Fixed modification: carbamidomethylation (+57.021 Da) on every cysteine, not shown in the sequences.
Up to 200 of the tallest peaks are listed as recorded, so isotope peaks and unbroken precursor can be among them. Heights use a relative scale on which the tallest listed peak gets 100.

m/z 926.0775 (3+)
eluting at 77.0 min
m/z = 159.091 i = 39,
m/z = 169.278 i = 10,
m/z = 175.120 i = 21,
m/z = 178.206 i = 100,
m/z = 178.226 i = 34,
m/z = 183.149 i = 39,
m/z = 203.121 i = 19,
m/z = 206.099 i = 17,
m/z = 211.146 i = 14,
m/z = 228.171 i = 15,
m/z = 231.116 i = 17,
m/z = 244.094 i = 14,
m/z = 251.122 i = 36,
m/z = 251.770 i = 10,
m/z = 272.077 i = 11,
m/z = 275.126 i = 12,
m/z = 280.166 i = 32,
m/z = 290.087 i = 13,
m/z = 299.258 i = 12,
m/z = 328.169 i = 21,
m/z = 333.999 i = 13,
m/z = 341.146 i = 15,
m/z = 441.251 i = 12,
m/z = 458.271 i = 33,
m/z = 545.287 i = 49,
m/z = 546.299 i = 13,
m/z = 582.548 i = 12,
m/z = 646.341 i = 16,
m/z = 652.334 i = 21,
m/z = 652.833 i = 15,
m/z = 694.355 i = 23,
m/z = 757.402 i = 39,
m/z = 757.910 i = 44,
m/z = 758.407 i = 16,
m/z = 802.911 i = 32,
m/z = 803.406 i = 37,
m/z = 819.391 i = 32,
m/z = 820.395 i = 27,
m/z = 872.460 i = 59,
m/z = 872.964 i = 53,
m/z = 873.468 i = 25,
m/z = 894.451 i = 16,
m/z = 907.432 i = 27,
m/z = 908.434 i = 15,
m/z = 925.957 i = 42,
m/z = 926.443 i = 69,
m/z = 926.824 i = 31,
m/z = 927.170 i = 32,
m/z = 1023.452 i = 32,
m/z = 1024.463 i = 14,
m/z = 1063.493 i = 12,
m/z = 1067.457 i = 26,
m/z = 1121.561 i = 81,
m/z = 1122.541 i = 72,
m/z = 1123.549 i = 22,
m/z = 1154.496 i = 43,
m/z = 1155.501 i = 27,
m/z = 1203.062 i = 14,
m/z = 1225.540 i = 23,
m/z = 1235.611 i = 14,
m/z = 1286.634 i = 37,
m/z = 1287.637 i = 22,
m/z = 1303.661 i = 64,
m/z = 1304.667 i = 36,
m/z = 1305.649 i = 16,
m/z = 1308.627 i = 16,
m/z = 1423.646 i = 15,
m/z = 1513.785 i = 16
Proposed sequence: KFGGTICSGDVWDQASCSSSTPCIR (prob. 0.90)
Modified residues: only the fixed ones
Calculated monoisotopic mass: 2775.2051 Da
Mass error: +2.0 ppm
Bond coverage: 11 of 24
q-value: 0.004
Neutral mass: 2775.211 Da
Cleavage: one end was not made by the enzyme
Fragment assignments: 175.120 [y1], 545.287 [y4], 646.341 [y5], 907.432 [y8], 1067.457 [y9], 1154.496 [y10], 1225.540 [y11], 1023.452 [b10], 1122.541 [b11], 1308.627 [b12], 1423.646 [b13], 159.091 [immonium W], 908.434 [y8 isotope], 1024.463 [b10 isotope], 1123.549 [b11 isotope], 1155.501 [y10 isotope]

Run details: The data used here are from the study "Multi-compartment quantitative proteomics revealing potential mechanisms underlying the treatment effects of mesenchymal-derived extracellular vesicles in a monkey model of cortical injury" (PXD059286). The sample under study is from Macaca mulatta. Conditions of this sample: material: depleted plasma; health: cortical injury of primary motor cortex; time: 14 days after injury (before second infusion). The enzyme used for digestion was trypsin. Acquisition: HCD on Orbitrap Fusion Lumos.